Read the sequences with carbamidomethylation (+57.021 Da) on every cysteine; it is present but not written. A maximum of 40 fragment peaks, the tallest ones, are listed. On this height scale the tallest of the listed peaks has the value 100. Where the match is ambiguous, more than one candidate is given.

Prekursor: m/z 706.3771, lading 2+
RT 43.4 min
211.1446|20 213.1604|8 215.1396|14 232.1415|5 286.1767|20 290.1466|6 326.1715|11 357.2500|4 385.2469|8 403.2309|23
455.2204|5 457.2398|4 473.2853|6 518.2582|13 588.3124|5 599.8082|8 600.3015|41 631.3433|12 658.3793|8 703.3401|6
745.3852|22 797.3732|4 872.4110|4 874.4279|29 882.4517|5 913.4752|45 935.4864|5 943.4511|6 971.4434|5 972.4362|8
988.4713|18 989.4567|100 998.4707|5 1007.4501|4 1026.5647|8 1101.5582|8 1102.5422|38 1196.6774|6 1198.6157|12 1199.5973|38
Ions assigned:
- y2, 290.1466
- y3, 403.2309
- y4, 518.2582
- y5, 631.3433
- y6, 745.3852
- y7, 874.4279
- y8, 989.4567
- y9, 1102.5422
- y10, 1199.5973
- y10++, 600.3015
- b2, 213.1604
- y8-H2O, 971.4434
- y8-NH3, 972.4362
- internal PL, 211.1446
- internal PLN[+0.9840], 326.1715
Proposed sequence: LVPLN[+0.9840]ENLDIDR
Conf.: 95%
PTMs: deamidation on N5; Chemical formula: C61H102N16O22; Monoisotopic mass: 1410.7355 Da; Precursor mass error: +3.0 ppm; Matched intensity: 63%; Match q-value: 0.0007; Observed mass: 1410.740 Da

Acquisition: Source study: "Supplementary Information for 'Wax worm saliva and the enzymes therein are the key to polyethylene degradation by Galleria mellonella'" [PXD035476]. Material from Galleria mellonella was analysed. The sample: material: saliva; time: larva; medium: beeswax. The digest was prepared with trypsin. Analysis was carried out on Q Exactive HF.